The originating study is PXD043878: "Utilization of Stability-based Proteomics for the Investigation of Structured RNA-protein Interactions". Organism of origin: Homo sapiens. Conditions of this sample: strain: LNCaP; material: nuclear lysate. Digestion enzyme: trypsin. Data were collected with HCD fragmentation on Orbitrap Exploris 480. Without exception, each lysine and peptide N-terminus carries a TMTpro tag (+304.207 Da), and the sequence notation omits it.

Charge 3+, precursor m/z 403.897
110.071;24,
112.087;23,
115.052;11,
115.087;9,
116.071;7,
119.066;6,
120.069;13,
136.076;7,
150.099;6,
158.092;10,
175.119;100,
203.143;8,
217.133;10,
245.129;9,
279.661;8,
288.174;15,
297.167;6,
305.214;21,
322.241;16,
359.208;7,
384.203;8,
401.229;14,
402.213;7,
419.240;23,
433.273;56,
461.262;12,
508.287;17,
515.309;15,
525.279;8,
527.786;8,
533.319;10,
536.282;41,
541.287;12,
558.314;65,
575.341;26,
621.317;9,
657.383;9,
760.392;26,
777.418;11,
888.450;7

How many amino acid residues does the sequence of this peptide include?
7 residues in total.

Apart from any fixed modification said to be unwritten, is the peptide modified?
None.

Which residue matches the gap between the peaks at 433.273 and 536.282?
The match is cysteine (C): gap 103.009, residue mass 103.009.

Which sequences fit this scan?
QCVPFRR (prob. 0.99)

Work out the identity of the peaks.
{"175.119": "y1", "575.341": "y4", "288.174": "y4++", "777.418": "y6", "433.273": "b1", "536.282": "b2", "158.092": "y1-NH3", "461.262": "y3-NH3", "558.314": "y4-NH3", "279.661": "y4-NH3++", "657.383": "y5-NH3", "760.392": "y6-NH3", "508.287": "a2", "217.133": "int(PF-CO)", "245.129": "int(PF)", "401.229": "int(PFR)", "112.087": "imm. R-NH3", "305.214": "intact tag"}

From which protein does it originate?
Large ribosomal subunit protein uL22 (RPL17, P18621), residues 56 to 62.

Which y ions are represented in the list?
y1, y4 and y6.

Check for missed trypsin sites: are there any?
The sequence shows 1: after R6.